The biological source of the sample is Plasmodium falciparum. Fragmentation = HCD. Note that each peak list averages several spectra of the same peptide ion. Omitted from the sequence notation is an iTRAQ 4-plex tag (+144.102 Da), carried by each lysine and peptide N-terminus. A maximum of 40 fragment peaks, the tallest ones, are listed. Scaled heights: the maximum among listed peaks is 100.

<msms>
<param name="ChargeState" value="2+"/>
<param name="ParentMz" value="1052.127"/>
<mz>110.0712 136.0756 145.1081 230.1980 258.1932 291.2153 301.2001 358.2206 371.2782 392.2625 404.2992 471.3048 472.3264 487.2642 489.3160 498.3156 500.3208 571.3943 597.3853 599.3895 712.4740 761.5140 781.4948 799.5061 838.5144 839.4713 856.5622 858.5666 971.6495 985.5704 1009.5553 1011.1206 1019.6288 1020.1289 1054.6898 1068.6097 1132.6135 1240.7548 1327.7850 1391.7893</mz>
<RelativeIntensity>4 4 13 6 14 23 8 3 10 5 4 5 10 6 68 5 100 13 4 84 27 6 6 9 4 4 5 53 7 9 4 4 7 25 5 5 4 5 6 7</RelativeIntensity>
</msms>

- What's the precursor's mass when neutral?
  First m/z − 1.00728, then × 2: 2102.239 Da.

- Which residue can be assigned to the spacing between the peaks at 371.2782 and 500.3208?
  Gap of 129.0426 observed, consistent with residue mass 129.0426 for glutamate (E).

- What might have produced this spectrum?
  LLEVLSGEM(ox)LPKPTK
ID confidence: confident
Competing matches: -

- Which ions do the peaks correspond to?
    145.1081 cleaved tag
  230.1980 a1
  258.1932 b1
  291.2153 y1
  371.2782 b2
  392.2625 y2
  471.3048 y3-H2O
  472.3264 a3
  489.3160 y3
  500.3208 b3
  571.3943 a4
  599.3895 b4
  712.4740 b5
  761.5140 y4
  781.4948 b6-H2O
  799.5061 b6
  838.5144 b7-H2O
  858.5666 y5
  971.6495 y6
  985.5704 b8
  1020.1289 prec-CH4SO++
  1054.6898 y7-CH4SO
  1068.6097 b9-CH4SO
  1132.6135 b9
  1240.7548 y9-CH4SO
  1327.7850 y10-CH4SO
  1391.7893 y10

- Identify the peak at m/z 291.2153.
  The peak at m/z 291.2153 is the ion y1, which here means the last residue (K), charge 1+.

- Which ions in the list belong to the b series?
  b1, b2, b3, b4, b5, b6, b8 and b9.

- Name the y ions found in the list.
  y1, y2, y3, y4, y5, y6 and y10.